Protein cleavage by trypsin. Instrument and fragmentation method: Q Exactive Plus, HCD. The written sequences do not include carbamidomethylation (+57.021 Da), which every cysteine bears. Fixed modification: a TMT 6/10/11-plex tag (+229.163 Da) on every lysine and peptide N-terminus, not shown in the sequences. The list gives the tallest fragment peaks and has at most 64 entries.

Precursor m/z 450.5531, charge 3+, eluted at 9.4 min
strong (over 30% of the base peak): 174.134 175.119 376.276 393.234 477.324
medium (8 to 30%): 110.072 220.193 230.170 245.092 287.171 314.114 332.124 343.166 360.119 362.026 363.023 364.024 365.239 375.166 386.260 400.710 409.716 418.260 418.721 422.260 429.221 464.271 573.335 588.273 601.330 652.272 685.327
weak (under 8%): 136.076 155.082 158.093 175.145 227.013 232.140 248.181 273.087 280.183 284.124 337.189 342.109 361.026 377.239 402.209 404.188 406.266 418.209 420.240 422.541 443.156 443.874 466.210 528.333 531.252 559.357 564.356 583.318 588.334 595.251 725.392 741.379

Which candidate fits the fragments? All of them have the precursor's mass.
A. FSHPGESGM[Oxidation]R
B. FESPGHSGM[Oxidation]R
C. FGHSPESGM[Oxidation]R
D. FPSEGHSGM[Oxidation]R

(A)
The b and y ions that match come to 9 for A, 4 for B, 5 for C and 4 for D.

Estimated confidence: 0.99
Matched peaks: {"175.12": "y1", "466.21": "y4", "595.25": "y5", "652.27": "y6", "375.17": "y7 2+", "377.24": "b1", "464.27": "b2", "601.33": "b3", "588.27": "b9 2+", "158.09": "y1-NH3", "402.21": "y4-CH4SO", "531.25": "y5-CH4SO", "685.33": "y7-CH4SO", "343.17": "y7-CH4SO 2+", "583.32": "b3-H2O", "573.34": "a3", "429.22": "precursor-CH4SO 3+", "284.12": "int(PGE)", "110.07": "immonium H", "230.17": "tag ion"}